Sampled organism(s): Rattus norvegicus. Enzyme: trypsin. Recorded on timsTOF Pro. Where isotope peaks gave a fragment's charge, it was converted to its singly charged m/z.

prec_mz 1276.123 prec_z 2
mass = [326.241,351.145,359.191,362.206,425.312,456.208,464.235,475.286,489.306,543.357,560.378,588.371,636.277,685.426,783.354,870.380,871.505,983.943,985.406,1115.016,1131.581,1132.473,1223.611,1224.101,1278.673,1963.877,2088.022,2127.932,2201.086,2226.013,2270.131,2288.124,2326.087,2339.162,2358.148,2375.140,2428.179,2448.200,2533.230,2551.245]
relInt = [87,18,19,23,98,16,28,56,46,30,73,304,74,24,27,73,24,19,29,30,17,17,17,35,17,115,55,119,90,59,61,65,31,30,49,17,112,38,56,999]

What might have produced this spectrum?
LLVVYPWTQRYFDSFGDLSSAS
Reliability: very strong, 99%
Close rivals: none in contention

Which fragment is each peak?
y4	351.145
y5	464.235
y7	636.277
y8	783.354
y9	870.380
y10	985.406
y11	1132.473
y17	1963.877
y19	2226.013
b3	326.241
b4	425.312
b5	588.371
b6	685.426
b7	871.505
b17	2088.022
b18	2201.086
b19	2288.124
b20	2375.140
b21 2+	1223.611
b19-H2O	2270.131
b20-NH3	2358.148
b21-H2O	2428.179
a5	560.378
p	2551.245
internal LSSA	359.191
internal VVY	362.206
internal LVVY	475.286